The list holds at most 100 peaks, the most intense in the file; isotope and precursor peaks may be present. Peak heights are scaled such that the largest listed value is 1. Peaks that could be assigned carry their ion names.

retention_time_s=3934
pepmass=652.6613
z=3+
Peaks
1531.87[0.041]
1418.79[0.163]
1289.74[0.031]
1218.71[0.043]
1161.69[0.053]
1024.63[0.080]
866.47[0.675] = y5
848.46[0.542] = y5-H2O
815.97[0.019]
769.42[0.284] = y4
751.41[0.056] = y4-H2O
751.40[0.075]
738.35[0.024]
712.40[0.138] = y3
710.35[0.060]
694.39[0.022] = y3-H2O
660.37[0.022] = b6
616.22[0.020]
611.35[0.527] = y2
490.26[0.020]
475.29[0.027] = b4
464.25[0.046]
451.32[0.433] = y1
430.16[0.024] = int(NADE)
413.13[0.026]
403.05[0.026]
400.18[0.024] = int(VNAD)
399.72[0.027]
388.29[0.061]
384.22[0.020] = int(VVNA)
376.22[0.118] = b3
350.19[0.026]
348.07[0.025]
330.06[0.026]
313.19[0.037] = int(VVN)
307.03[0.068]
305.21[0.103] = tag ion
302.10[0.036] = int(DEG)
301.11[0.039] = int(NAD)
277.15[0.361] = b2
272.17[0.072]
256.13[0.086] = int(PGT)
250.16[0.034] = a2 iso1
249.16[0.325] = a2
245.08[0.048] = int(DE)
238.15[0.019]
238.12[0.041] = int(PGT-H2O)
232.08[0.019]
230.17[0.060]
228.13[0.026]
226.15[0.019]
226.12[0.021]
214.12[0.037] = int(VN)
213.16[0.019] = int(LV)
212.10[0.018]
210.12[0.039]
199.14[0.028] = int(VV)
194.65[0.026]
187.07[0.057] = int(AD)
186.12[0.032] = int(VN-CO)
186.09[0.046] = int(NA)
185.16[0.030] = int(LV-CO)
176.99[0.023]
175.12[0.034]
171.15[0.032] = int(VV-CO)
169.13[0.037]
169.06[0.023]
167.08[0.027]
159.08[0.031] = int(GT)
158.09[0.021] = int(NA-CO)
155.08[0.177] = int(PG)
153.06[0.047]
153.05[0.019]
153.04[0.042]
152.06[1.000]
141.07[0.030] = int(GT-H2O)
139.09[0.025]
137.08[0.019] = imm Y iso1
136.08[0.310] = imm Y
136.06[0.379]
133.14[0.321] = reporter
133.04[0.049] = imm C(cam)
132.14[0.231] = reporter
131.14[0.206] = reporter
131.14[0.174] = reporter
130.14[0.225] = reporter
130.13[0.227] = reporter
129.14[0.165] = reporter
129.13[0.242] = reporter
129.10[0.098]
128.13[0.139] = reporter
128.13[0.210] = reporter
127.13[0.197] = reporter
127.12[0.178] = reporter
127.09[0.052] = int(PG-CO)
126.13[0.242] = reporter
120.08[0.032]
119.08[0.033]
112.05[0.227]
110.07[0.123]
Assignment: YLVVNADEGEPGTC[Carbamidomethyl]K[TMTpro], 0.99
Mods: carbamidomethylation on C14 and a TMTpro tag on K15; Chemical formula: C78[13C]7H135N19[15N]2O29S; Precursor error: -0.5 ppm; Bond coverage: 9 of 14; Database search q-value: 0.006; Observed mass: 1954.962 Da; Residues whose order the peaks leave open: Y1-L2, N5-A6, D7-E10

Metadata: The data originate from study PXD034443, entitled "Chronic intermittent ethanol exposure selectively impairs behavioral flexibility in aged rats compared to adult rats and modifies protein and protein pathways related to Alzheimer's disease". organism=Rattus norvegicus. Conditions of this sample: material: hippocampus; time: young adult (8 weeks old at start); extract: phosphopeptide enrichment; tmt mix: ethanol gavage and water gavage rats; fraction: 10. Cleavage enzyme: trypsin. Spectra were acquired on Q Exactive HF.